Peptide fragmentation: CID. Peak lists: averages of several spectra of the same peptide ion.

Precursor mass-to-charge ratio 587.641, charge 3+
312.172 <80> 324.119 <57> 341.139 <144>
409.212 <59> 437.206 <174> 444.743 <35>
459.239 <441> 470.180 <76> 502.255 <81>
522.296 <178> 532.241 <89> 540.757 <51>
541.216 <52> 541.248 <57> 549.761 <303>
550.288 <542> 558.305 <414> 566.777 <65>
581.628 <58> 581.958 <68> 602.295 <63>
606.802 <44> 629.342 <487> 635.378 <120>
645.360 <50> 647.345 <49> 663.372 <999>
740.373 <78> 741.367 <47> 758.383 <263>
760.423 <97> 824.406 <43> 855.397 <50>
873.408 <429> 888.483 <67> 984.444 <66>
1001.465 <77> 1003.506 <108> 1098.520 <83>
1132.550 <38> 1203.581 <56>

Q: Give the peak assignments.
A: 312.172 [y2]; 459.239 [y3]; 558.305 [y4]; 629.342 [y5]; 758.383 [y6]; 873.408 [y7]; 1001.465 [y8]; 1098.520 [y9]; 549.761 [y9++]; 824.406 [y14++]; 437.206 [b4]; 550.288 [b5]; 663.372 [b6]; 760.423 [b7]; 888.483 [b8]; 444.743 [b8++]; 1003.506 [b9]; 502.255 [b9++]; 1132.550 [b10]; 566.777 [b10++]; 1203.581 [b11]; 602.295 [b11++]; 740.373 [y6-H2O]; 855.397 [y7-H2O]; 984.444 [y8-NH3]; 540.757 [y9-H2O++]; 541.248 [y9-NH3++]; 645.360 [b6-H2O]; 409.212 [a4]; 522.296 [a5]; 635.378 [a6]; 581.628 [parent-H2O+++]; 581.958 [parent-NH3+++]; 341.139 [PQD internal]; 470.180 [PQDE internal]; 541.216 [PQDEA internal]; 741.367 [y6-H2O M+1]

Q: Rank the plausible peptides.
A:
- LGEHLIPQDEAVFHR (near certain)

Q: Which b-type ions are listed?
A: b4, b5, b6, b7, b8, b9, b10 and b11.

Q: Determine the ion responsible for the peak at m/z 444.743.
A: You are looking at b8++ at m/z 444.743, which corresponds to the first 8 residues (LGEHLIPQ), charge 2+.

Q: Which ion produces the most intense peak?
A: m/z 663.372 is b6: the first 6 residues (LGEHLI), charge 1+.